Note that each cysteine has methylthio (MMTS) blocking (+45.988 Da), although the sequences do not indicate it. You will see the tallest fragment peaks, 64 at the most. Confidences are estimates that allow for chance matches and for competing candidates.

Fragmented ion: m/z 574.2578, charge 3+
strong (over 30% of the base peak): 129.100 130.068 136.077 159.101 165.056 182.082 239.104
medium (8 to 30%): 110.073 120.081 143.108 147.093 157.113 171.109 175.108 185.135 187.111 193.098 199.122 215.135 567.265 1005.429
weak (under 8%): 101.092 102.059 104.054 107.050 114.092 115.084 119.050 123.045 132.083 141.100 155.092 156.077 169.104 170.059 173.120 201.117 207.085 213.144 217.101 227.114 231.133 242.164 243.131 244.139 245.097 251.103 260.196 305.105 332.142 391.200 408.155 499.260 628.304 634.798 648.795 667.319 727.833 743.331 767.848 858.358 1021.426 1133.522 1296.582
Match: KFDDEIRNDYWGY (confidence 0.90)
Molecular formula: C79H105N19O25 | Theoretical neutral mass: 1719.7529 Da | Share of listed intensity explained: 31% | Backbone bonds with an ion: 5 of 12 | Residues whose order the peaks leave open: K1-D3, D4-D9
Peaks accounted for: 182.082 = y1; 239.104 = y2; 391.200 = b3; 1133.522 = b9; 567.265 = b9 2+; 1296.582 = b10; 648.795 = b10 2+; 499.260 = IRND internal; 120.081 = Imm-F; 136.077 = Imm-Y

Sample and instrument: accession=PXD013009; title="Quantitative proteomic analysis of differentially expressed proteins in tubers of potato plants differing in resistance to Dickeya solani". Material from Solanum tuberosum was analysed. The study compares tuber proteomes of potato cultivars and diploid Solanum hybrid clones that are highly resistant or susceptible to the soft-rot bacterium Dickeya solani. Tubers were wounded and inoculated with bacteria, mock-inoculated with water, or left intact, and sampled 8 hours later for label-free proteomics. enzyme=trypsin. Data were collected on Q Exactive.